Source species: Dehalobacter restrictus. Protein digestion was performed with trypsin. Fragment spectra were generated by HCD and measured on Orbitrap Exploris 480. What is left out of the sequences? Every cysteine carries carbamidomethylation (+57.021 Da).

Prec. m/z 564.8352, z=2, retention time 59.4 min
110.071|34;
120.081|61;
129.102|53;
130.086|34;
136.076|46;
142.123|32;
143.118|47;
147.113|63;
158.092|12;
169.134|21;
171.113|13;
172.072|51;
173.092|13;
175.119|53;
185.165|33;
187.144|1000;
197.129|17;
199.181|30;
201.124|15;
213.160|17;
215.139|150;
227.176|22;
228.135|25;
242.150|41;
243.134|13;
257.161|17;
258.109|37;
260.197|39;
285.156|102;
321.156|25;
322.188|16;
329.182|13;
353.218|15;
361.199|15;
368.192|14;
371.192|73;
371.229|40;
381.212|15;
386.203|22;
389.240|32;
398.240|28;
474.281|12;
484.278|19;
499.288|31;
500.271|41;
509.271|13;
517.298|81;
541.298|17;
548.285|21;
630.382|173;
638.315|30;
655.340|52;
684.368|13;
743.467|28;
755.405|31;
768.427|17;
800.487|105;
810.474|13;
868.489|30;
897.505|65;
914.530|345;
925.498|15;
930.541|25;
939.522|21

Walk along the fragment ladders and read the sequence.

Neutral precursor mass: 1127.656 Da, from m/z 564.8352 at charge 2+.

From the C-terminus, the y series, with water plus one proton (19.018) as its origin:
y1 147.113: +128.095 = K
y2 260.197: +113.084 = L/I
y3 389.240: +129.043 = E
y4 517.298: +128.058 = Q
y5 630.382: +113.084 = L/I
y6 743.467: +113.085 = L/I
y7 800.487: +57.020 = G
y8 914.530: +114.043 = N
Remainder from the last y ion to MH+: 214.13 = tentatively L/I + T, order unknown

b ions, from the N-terminus, starting at a proton (1.007):
b2 215.139: +214.132 = tentatively L/I + T, order unknown
b3 329.182: +114.043 = N
b4 386.203: +57.021 = G
b5 499.288: +113.085 = L/I

Together the steps give [214.132 Da]NGLLQELK, with each open stretch written as its mass. Each L may be isoleucine.

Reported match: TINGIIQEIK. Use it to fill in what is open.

The gap of 214.132 is TI, calculated 214.132.
Its calculated mass is 1127.655 Da, and the precursor gives 1127.656.

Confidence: near certain
Peak annotations: 129.102 y_1-H2O, 130.086 y_1-NH3, 143.118 GI-CO internal, 147.113 y_1, 171.113 GI internal, 172.072 NG internal, 187.144 a_2, 197.129 b_2-H2O, 199.181 II-CO internal, 215.139 b_2, 227.176 II internal, 228.135 IN internal, 242.150 IQ internal, 243.134 EI internal, 258.109 QE internal, 260.197 y_2, 285.156 ING internal, 329.182 b_3, 368.192 b_4-H2O, 371.192 IQE internal, 371.229 y_3-H2O, 386.203 b_4, 389.240 y_3, 398.240 INGI internal, 484.278 IIQE internal, 499.288 b_5, 500.271 y_4-NH3, 517.298 y_4, 630.382 y_5, 743.467 y_6, 800.487 y_7, 897.505 y_8-NH3, 914.530 y_8